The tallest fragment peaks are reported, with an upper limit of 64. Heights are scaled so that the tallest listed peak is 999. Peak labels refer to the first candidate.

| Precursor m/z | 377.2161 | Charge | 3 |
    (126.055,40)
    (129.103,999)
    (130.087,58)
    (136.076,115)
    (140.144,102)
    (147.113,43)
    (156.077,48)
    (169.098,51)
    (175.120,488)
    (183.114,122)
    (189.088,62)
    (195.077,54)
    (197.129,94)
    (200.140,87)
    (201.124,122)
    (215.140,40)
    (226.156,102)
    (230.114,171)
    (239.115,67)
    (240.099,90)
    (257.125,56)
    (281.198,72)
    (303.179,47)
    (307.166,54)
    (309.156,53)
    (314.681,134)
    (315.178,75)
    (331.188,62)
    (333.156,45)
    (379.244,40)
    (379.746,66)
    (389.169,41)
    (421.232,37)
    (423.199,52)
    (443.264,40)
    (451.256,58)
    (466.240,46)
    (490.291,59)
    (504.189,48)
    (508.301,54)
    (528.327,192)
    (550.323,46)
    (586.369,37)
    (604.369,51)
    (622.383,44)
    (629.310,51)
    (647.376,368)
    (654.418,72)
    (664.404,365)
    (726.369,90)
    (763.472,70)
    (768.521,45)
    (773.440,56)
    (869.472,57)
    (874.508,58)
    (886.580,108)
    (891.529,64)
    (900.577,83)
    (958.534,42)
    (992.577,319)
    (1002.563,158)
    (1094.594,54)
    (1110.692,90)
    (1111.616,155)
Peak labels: y1 (175.12) | y5 (664.40) | y6 (763.47) | y7 (891.53) | y8 (992.58) | b2 (239.12) | b4 (466.24) | y3-NH3 (451.26) | y4-NH3 (550.32) | y5-NH3 (647.38) | y7-NH3 (874.51) | int PVHR (490.29)
Sequences that fit: {"HTQVPVHRR": "99%"}
Mods: none
Elemental formula: C48H80N20O12
Calculated monoisotopic mass: 1128.6265 Da
Matched intensity: 30%
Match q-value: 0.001

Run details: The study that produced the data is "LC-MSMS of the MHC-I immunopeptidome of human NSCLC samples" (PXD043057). The sample was sourced from Homo sapiens. No protease was used to prepare these peptides. Spectra from orbitrap.